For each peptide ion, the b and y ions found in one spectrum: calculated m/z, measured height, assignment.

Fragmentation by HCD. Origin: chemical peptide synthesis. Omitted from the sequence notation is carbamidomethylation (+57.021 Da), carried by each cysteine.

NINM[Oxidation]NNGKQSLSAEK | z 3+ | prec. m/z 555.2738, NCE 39
m/z: 147.11; Int: 1000 = y1,
m/z: 434.22; Int: 860 = y4,
m/z: 634.34; Int: 650 = y6,
m/z: 276.16; Int: 490 = y2,
m/z: 347.19; Int: 480 = y3,
m/z: 762.40; Int: 470 = y7,
m/z: 547.31; Int: 260 = y5,
m/z: 228.13; Int: 250 = b2,
m/z: 947.52; Int: 230 = y9,
m/z: 588.30; Int: 150 = y11++,
m/z: 1175.60; Int: 130 = y11,
m/z: 718.84; Int: 110 = y13++,
m/z: 474.26; Int: 90 = y9++,
m/z: 661.82; Int: 90 = y12++,
m/z: 1061.56; Int: 90 = y10,
m/z: 890.49; Int: 80 = y8,
m/z: 531.28; Int: 60 = y10++,
m/z: 759.35; Int: 60 = b14++,
m/z: 489.21; Int: 50 = b4

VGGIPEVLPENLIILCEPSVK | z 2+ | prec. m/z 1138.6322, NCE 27
m/z: 1511.81; Int: 1000 = y13,
m/z: 975.53; Int: 900 = y17++,
m/z: 652.37; Int: 450 = b7,
m/z: 765.45; Int: 400 = b8,
m/z: 1624.90; Int: 250 = y14,
m/z: 832.42; Int: 190 = y7,
m/z: 430.27; Int: 180 = y4,
m/z: 1950.06; Int: 160 = y17,
m/z: 327.20; Int: 150 = b4,
m/z: 553.30; Int: 150 = b6,
m/z: 945.51; Int: 150 = y8,
m/z: 214.12; Int: 140 = b3,
m/z: 719.34; Int: 140 = y6,
m/z: 1058.59; Int: 100 = y9,
m/z: 559.31; Int: 60 = y5,
m/z: 756.41; Int: 60 = y13++,
m/z: 1723.97; Int: 50 = y15,
m/z: 812.95; Int: 40 = y14++,
m/z: 1285.72; Int: 40 = y11,
m/z: 1171.68; Int: 30 = y10,
m/z: 1414.76; Int: 30 = y12,
m/z: 424.26; Int: 20 = b5,
m/z: 862.50; Int: 20 = b9,
m/z: 991.55; Int: 20 = b10,
m/z: 1218.67; Int: 20 = b12,
m/z: 1331.76; Int: 20 = b13,
m/z: 1444.84; Int: 20 = b14,
m/z: 147.11; Int: 10 = y1,
m/z: 157.10; Int: 10 = b2,
m/z: 1032.08; Int: 10 = y18++,
m/z: 1853.01; Int: 10 = y16

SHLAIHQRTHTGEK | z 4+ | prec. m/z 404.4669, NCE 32
m/z: 225.10; Int: 1000 = b2,
m/z: 547.28; Int: 420 = y9++,
m/z: 338.18; Int: 350 = b3,
m/z: 409.22; Int: 340 = b4,
m/z: 147.11; Int: 310 = y1,
m/z: 478.75; Int: 270 = y8++,
m/z: 639.34; Int: 260 = y11++,
m/z: 365.19; Int: 230 = y9+++,
m/z: 434.22; Int: 200 = y4,
m/z: 603.82; Int: 190 = y10++,
m/z: 333.18; Int: 180 = y3,
m/z: 167.09; Int: 160 = y3++,
m/z: 426.56; Int: 110 = y11+++,
m/z: 464.26; Int: 100 = y12+++,
m/z: 402.88; Int: 80 = y10+++,
m/z: 522.30; Int: 80 = b5,
m/z: 490.25; Int: 70 = b13+++,
m/z: 276.16; Int: 40 = y2,
m/z: 394.55; Int: 40 = b10+++,
m/z: 414.72; Int: 30 = y7++,
m/z: 447.24; Int: 30 = b12+++,
m/z: 571.28; Int: 30 = y5,
m/z: 956.49; Int: 30 = y8,
m/z: 330.18; Int: 20 = b6++,
m/z: 509.94; Int: 20 = y13+++

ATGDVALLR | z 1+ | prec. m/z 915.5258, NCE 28
m/z: 571.39; Int: 1000 = y5,
m/z: 175.12; Int: 260 = y1,
m/z: 628.33; Int: 100 = b7,
m/z: 515.25; Int: 90 = b6,
m/z: 444.21; Int: 50 = b5,
m/z: 472.32; Int: 50 = y4,
m/z: 741.41; Int: 50 = b8,
m/z: 288.20; Int: 40 = y2,
m/z: 345.14; Int: 30 = b4

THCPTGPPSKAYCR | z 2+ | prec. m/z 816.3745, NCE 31
m/z: 1233.60; Int: 1000 = y11,
m/z: 399.14; Int: 710 = b3,
m/z: 239.11; Int: 590 = b2,
m/z: 697.32; Int: 560 = y12++,
m/z: 1393.64; Int: 280 = y12,
m/z: 978.48; Int: 150 = y8,
m/z: 1035.50; Int: 120 = y9,
m/z: 617.31; Int: 110 = y11++,
m/z: 765.85; Int: 80 = y13++,
m/z: 1136.55; Int: 70 = y10,
m/z: 654.27; Int: 50 = b6,
m/z: 881.43; Int: 50 = y7,
m/z: 518.26; Int: 40 = y9++,
m/z: 175.12; Int: 30 = y1,
m/z: 335.15; Int: 30 = y2,
m/z: 498.21; Int: 30 = y3,
m/z: 569.25; Int: 30 = y4,
m/z: 489.74; Int: 20 = y8++,
m/z: 568.78; Int: 20 = y10++,
m/z: 597.24; Int: 20 = b5

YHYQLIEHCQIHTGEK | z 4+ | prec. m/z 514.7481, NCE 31
m/z: 301.13; Int: 1000 = b2,
m/z: 474.23; Int: 740 = b7++,
m/z: 732.87; Int: 530 = y12++,
m/z: 555.26; Int: 520 = y9++,
m/z: 705.34; Int: 420 = b5,
m/z: 434.22; Int: 390 = y4,
m/z: 619.78; Int: 350 = y10++,
m/z: 592.25; Int: 310 = b4,
m/z: 676.32; Int: 280 = y11++,
m/z: 631.64; Int: 270 = y15+++,
m/z: 571.28; Int: 230 = y5,
m/z: 585.95; Int: 210 = y14+++,
m/z: 147.11; Int: 180 = y1,
m/z: 972.46; Int: 180 = y8,
m/z: 464.19; Int: 170 = b3,
m/z: 486.73; Int: 170 = y8++,
m/z: 686.81; Int: 160 = b10++,
m/z: 333.18; Int: 140 = y3,
m/z: 370.51; Int: 120 = y9+++,
m/z: 637.29; Int: 120 = b15+++,
m/z: 796.90; Int: 110 = y13++,
m/z: 684.37; Int: 100 = y6,
m/z: 812.43; Int: 70 = y7,
m/z: 818.42; Int: 70 = b6,
m/z: 286.15; Int: 60 = y5++,
m/z: 451.22; Int: 50 = y11+++,
m/z: 743.35; Int: 50 = b11++,
m/z: 947.46; Int: 50 = b7,
m/z: 413.52; Int: 40 = y10+++,
m/z: 541.59; Int: 40 = b12+++,
m/z: 276.16; Int: 30 = y2,
m/z: 296.63; Int: 30 = b4++,
m/z: 594.28; Int: 30 = b14+++,
m/z: 622.78; Int: 30 = b9++,
m/z: 878.43; Int: 30 = y14++,
m/z: 955.44; Int: 30 = b15++,
m/z: 542.76; Int: 20 = b8++,
m/z: 811.88; Int: 20 = b12++,
m/z: 342.69; Int: 10 = y6++,
m/z: 353.17; Int: 10 = b5++,
m/z: 531.60; Int: 10 = y13+++,
m/z: 575.27; Int: 10 = b13+++,
m/z: 1109.52; Int: 10 = y9,
m/z: 1238.56; Int: 10 = y10

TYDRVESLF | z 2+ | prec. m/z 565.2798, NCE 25
m/z: 964.47; Int: 1000 = b8,
m/z: 166.09; Int: 770 = y1,
m/z: 851.39; Int: 660 = b7,
m/z: 865.44; Int: 290 = y7,
m/z: 764.36; Int: 250 = b6,
m/z: 279.17; Int: 130 = y2,
m/z: 426.20; Int: 130 = b7++,
m/z: 265.12; Int: 80 = b2,
m/z: 482.74; Int: 80 = b8++,
m/z: 635.31; Int: 60 = b5,
m/z: 366.20; Int: 30 = y3,
m/z: 536.25; Int: 30 = b4,
m/z: 1028.50; Int: 30 = y8,
m/z: 382.68; Int: 20 = b6++,
m/z: 750.41; Int: 20 = y6,
m/z: 380.15; Int: 10 = b3,
m/z: 495.24; Int: 10 = y4

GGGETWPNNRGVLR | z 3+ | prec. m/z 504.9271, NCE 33
m/z: 463.27; Int: 1000 = y8++,
m/z: 606.83; Int: 680 = y10++,
m/z: 556.31; Int: 430 = y9++,
m/z: 699.87; Int: 120 = y12++,
m/z: 175.12; Int: 80 = y1,
m/z: 671.35; Int: 80 = y11++,
m/z: 115.05; Int: 60 = b2,
m/z: 172.07; Int: 50 = b3,
m/z: 301.11; Int: 30 = b4,
m/z: 414.74; Int: 30 = y7++,
m/z: 402.16; Int: 20 = b5,
m/z: 444.29; Int: 20 = y4,
m/z: 357.72; Int: 10 = y6++,
m/z: 925.53; Int: 10 = y8

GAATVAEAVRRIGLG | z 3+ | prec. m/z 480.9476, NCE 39
m/z: 621.37; Int: 1000 = y12++,
m/z: 656.89; Int: 980 = y13++,
m/z: 521.31; Int: 910 = y10++,
m/z: 570.85; Int: 910 = y11++,
m/z: 129.07; Int: 560 = b2,
m/z: 421.27; Int: 380 = y8++,
m/z: 200.10; Int: 130 = b3,
m/z: 485.79; Int: 120 = y9++,
m/z: 515.33; Int: 100 = y5,
m/z: 626.86; Int: 100 = b13++,
m/z: 189.12; Int: 50 = y2,
m/z: 301.15; Int: 50 = b4,
m/z: 1041.62; Int: 30 = y10,
m/z: 246.14; Int: 20 = y3,
m/z: 683.40; Int: 20 = b14++,
m/z: 841.54; Int: 20 = y8,
m/z: 336.22; Int: 10 = y6++,
m/z: 692.41; Int: 10 = y14++

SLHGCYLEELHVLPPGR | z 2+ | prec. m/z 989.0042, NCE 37
m/z: 426.25; Int: 1000 = y4,
m/z: 338.18; Int: 250 = b3,
m/z: 175.12; Int: 210 = y1,
m/z: 539.33; Int: 210 = y5,
m/z: 1639.83; Int: 210 = y14,
m/z: 329.19; Int: 150 = y3,
m/z: 1146.63; Int: 140 = y10,
m/z: 888.54; Int: 130 = y8,
m/z: 395.20; Int: 120 = b4,
m/z: 1017.58; Int: 110 = y9,
m/z: 555.23; Int: 100 = b5,
m/z: 1422.77; Int: 100 = y12,
m/z: 960.42; Int: 80 = b8,
m/z: 1259.71; Int: 80 = y11

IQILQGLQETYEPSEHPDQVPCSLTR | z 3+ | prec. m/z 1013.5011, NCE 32
m/z: 242.15; Int: 1000 = b2,
m/z: 1172.57; Int: 530 = y10,
m/z: 355.23; Int: 510 = b3,
m/z: 733.37; Int: 470 = y6,
m/z: 811.88; Int: 320 = y14++,
m/z: 1222.06; Int: 220 = y21++,
m/z: 1622.76; Int: 210 = y14,
m/z: 960.49; Int: 170 = y8,
m/z: 1008.46; Int: 130 = y17++,
m/z: 1309.63; Int: 110 = y11,
m/z: 1072.98; Int: 90 = y18++,
m/z: 1342.63; Int: 90 = y23++,
m/z: 1137.01; Int: 80 = y19++,
m/z: 832.43; Int: 70 = y7,
m/z: 957.94; Int: 70 = y16++,
m/z: 468.32; Int: 60 = b4,
m/z: 1399.18; Int: 60 = y24++,
m/z: 175.12; Int: 50 = y1,
m/z: 653.40; Int: 50 = b6,
m/z: 655.32; Int: 50 = y11++,
m/z: 876.40; Int: 50 = y15++,
m/z: 1193.55; Int: 50 = y20++,
m/z: 1286.09; Int: 50 = y22++,
m/z: 1751.80; Int: 40 = y15,
m/z: 1075.52; Int: 30 = y9,
m/z: 1438.67; Int: 30 = y12,
m/z: 1525.71; Int: 30 = y13,
m/z: 276.17; Int: 20 = y2,
m/z: 389.25; Int: 20 = y3,
m/z: 476.28; Int: 20 = y4,
m/z: 586.79; Int: 20 = y10++,
m/z: 596.38; Int: 20 = b5,
m/z: 763.36; Int: 20 = y13++,
m/z: 766.48; Int: 20 = b7,
m/z: 1914.87; Int: 20 = y16,
m/z: 538.26; Int: 10 = y9++